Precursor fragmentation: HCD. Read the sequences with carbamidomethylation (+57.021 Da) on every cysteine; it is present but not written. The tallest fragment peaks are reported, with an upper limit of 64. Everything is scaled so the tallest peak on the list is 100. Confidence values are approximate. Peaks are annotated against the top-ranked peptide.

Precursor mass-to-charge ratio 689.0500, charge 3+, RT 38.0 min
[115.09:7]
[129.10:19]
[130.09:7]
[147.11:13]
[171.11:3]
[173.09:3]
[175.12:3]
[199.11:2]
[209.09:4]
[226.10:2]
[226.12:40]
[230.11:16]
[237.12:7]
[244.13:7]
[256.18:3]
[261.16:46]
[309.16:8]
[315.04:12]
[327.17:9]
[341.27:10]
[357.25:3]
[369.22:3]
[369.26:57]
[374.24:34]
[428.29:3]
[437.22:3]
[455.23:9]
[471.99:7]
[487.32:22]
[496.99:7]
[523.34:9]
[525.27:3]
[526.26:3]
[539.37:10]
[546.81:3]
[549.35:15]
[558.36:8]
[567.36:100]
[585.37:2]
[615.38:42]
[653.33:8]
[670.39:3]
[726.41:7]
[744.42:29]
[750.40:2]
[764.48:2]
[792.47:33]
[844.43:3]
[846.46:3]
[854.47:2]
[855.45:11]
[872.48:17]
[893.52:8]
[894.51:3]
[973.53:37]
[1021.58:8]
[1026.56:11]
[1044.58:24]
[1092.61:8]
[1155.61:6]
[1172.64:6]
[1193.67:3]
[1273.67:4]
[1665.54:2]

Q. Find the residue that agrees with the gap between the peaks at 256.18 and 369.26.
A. Taking the difference yields 113.08, in agreement with leucine or isoleucine (L/I), residue mass 113.08.

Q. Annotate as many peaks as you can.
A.
* 147.11 = y1
* 261.16 = y2
* 374.24 = y3
* 487.32 = y4
* 558.36 = y5
* 615.38 = y6
* 744.42 = y7
* 872.48 = y8
* 973.53 = y9
* 1044.58 = y10
* 1172.64 = y11
* 1273.67 = y12
* 256.18 = b2
* 369.26 = b3
* 567.36 = b5
* 792.47 = b7
* 893.52 = b8
* 1021.58 = b9
* 1092.61 = b10
* 546.81 = b10++
* 1193.67 = b11
* 846.46 = b16++
* 129.10 = y1-H2O
* 130.09 = y1-NH3
* 244.13 = y2-NH3
* 726.41 = y7-H2O
* 854.47 = y8-H2O
* 855.45 = y8-NH3
* 1026.56 = y10-H2O
* 1155.61 = y11-NH3
* 549.35 = b5-H2O
* 341.27 = a3
* 539.37 = a5
* 764.48 = a7
* 171.11 = int. PT-CO
* 173.09 = int. AT
* 199.11 = int. PT
* 226.12 = int. PQ
* 230.11 = int. QT
* 309.16 = int. TPQ-H2O
* 327.17 = int. TPQ
* 455.23 = int. PQTQ
* 526.26 = int. PQTQA
* 653.33 = int. PTPQTQ

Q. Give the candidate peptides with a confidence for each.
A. RVLPTPQTQATQEGALLNK
Estimated probability: 99%